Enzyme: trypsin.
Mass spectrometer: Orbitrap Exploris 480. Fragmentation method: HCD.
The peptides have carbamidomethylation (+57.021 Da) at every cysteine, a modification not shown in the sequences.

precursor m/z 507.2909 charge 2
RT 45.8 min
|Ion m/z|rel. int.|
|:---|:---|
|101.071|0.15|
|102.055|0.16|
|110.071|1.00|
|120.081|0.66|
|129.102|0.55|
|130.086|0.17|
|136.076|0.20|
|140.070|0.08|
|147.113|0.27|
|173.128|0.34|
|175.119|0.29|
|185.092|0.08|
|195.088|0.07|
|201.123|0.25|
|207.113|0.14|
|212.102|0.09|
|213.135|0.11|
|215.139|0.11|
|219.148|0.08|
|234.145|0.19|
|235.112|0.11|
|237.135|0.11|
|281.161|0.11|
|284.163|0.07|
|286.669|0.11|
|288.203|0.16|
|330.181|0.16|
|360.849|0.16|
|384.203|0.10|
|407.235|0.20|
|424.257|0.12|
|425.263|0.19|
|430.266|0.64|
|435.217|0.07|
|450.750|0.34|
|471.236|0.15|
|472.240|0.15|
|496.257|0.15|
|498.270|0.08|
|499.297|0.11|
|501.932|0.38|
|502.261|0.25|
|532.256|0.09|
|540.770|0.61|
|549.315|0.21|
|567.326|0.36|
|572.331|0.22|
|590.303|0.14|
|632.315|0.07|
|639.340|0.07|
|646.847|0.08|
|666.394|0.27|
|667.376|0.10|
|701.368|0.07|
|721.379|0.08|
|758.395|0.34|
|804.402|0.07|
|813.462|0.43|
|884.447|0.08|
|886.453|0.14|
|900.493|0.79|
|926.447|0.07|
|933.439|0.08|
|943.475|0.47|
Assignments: 147.113 (y1+) | 234.145 (y2+) | 430.266 (y4+) | 567.326 (y5+) | 284.163 (y5++) | 666.394 (y6+) | 813.462 (y7+) | 407.235 (y7++) | 900.493 (y8+) | 450.750 (y8++) | 201.123 (b2+) | 129.102 (y1-H2O+) | 130.086 (y1-NH3+) | 549.315 (y5-H2O+) | 330.181 (b3-H2O+) | 173.128 (a2+) | 237.135 (int VH) | 384.203 (int FVH) | 471.236 (int SFVH) | 110.071 (imm H) | 120.081 (imm F)
Rank 1: ISFVHPVSK
Probability correct: 0.99
PTMs: none
Intensity explained: 53%
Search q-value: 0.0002
Neutral mass: 1012.567 Da
Order not fixed by the main ion series: P6-V7